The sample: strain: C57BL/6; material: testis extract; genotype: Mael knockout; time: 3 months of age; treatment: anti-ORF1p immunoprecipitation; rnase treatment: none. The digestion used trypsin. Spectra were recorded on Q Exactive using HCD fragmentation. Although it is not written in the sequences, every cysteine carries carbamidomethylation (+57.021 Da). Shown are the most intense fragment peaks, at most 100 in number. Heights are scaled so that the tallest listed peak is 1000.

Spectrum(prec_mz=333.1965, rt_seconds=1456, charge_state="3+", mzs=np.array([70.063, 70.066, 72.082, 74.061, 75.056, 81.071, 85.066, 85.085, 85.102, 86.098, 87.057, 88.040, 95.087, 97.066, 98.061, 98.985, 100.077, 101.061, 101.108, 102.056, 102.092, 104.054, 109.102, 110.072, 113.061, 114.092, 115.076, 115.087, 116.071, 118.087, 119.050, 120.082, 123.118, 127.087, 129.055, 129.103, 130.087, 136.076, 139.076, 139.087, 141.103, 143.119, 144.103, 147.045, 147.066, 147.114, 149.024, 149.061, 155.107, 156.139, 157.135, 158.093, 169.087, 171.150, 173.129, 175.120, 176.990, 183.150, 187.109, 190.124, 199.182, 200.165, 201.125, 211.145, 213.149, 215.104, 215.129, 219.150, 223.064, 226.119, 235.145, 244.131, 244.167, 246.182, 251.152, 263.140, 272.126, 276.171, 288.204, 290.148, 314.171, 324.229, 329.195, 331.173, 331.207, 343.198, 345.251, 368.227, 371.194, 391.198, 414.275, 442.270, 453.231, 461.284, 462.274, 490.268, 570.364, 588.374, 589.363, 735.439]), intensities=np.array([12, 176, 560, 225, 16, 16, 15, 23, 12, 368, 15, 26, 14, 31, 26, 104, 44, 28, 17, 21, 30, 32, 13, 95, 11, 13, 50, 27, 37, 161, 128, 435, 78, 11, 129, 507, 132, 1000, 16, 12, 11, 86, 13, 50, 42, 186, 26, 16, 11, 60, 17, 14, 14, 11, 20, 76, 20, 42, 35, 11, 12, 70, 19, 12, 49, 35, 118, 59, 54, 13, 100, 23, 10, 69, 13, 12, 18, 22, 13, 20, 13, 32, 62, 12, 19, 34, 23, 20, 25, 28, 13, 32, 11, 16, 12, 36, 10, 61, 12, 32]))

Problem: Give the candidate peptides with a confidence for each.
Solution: YVFKDVVK (high)

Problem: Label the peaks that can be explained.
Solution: 147.114 -> y1, 74.061 -> y1^2, 246.182 -> y2, 345.251 -> y3, 173.129 -> y3^2, 588.374 -> y5, 735.439 -> y6, 368.227 -> y6^2, 263.140 -> b2, 129.103 -> y1-18, 130.087 -> y1-17, 442.270 -> y4-18, 570.364 -> y5-18, 235.145 -> a2, 187.109 -> internal DV-28, 215.104 -> internal DV, 244.131 -> internal KD, 276.171 -> internal FK, 314.171 -> internal DVV, 343.198 -> internal KDV, 391.198 -> internal FKD, 490.268 -> internal VFKD, 72.082 -> immonium V, 88.040 -> immonium D, 101.108 -> immonium K, 120.082 -> immonium F, 136.076 -> immonium Y

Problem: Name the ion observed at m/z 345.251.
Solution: The annotation at m/z 345.251 is y3, which stands for the last 3 residues (VVK), charge 1+.

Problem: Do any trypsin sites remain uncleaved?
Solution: Uncut after K4; total 1.

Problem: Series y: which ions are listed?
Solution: y1, y2, y3, y5 and y6.